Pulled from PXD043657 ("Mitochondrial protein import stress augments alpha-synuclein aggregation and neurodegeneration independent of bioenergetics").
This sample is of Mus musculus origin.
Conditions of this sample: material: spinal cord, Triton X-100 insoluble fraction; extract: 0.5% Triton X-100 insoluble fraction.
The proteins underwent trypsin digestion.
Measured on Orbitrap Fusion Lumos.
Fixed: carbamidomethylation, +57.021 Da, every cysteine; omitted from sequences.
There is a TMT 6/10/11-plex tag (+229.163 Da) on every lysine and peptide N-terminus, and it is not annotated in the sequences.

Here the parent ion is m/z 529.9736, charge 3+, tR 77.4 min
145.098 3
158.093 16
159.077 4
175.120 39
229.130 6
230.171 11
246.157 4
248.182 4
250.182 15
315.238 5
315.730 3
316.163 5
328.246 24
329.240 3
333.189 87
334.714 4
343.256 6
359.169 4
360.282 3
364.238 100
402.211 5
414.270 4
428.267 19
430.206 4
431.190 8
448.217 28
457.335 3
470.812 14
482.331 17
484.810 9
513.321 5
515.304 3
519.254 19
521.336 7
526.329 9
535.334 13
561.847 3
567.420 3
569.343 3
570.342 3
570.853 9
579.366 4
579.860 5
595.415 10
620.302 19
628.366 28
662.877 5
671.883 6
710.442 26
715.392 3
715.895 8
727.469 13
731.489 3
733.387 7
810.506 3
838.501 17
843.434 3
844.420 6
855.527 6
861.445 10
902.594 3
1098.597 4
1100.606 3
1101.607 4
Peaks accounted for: 158.093 is y1-NH3, 159.077 is SA internal, 175.120 is y1, 229.130 is y2-NH3, 230.171 is cleaved tag, 246.157 is y2, 250.182 is b2++, 316.163 is y3-NH3, 333.189 is y3, 343.256 is b1, 364.238 is b4++, 428.267 is b5++, 430.206 is y4-H2O, 431.190 is y4-NH3, 448.217 is y4, 482.331 is b2-NH3, 484.810 is b6++, 519.254 is y5, 526.329 is b7-H2O++, 535.334 is b7++, 561.847 is b8-H2O++, 570.853 is b8++, 595.415 is b3-NH3, 620.302 is y6, 628.366 is b9++, 662.877 is b10-H2O++, 671.883 is b10++, 710.442 is b4-NH3, 727.469 is b4, 733.387 is y7, 838.501 is b5-NH3, 843.434 is y8-H2O, 844.420 is y8-NH3, 855.527 is b5, 861.445 is y8
Plausible peptides:
#1 LRLDQLTAN(+0.98)SAR (confident)
Elemental formula: C64[13C]4H119N20[15N]O22
Bond coverage: 10 of 11
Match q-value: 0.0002
Species: Mus musculus
Measured neutral mass: 1586.899 Da